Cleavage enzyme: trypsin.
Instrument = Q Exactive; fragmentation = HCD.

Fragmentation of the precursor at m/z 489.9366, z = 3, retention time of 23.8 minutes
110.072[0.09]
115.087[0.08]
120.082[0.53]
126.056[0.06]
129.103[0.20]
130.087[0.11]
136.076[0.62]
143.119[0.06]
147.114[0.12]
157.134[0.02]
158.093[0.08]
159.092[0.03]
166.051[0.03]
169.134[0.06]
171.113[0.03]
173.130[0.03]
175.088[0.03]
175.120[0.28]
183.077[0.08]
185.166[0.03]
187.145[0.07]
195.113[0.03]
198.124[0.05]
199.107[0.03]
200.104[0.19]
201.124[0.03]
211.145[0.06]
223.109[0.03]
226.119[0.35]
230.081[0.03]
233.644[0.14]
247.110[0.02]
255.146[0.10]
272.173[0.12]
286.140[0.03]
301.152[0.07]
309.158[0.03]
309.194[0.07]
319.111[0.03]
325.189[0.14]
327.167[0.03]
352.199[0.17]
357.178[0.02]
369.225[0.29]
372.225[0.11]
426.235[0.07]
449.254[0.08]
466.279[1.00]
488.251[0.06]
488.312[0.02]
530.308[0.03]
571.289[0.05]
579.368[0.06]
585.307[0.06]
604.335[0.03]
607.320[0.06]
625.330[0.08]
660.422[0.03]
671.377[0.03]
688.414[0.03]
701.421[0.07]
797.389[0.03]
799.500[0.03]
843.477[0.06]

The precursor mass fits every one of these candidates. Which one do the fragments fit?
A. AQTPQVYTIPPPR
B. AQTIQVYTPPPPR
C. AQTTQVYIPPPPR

A (AQTPQVYTIPPPR).

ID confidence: almost certain, 99%
Fragment assignments: imm(Y) = 136.076, y1-NH3 = 158.093, internal TP-CO = 171.113, y1 = 175.120, b2-NH3 = 183.077, internal PP = 195.113, internal PQ-CO = 198.124, internal TP = 199.107, b2 = 200.104, internal IP = 211.145, internal PQ = 226.119, y4^2+ = 233.644, y2-NH3 = 255.146, y2 = 272.173, b3 = 301.152, internal QTP-H2O = 309.158, internal PQV = 325.189, internal QTP = 327.167, y3-NH3 = 352.199, y3 = 369.225, internal TPQV = 426.235, y4-NH3 = 449.254, y4 = 466.279, internal PQVY = 488.251, y5 = 579.368, b6-H2O = 607.320, b6 = 625.330, y7 = 843.477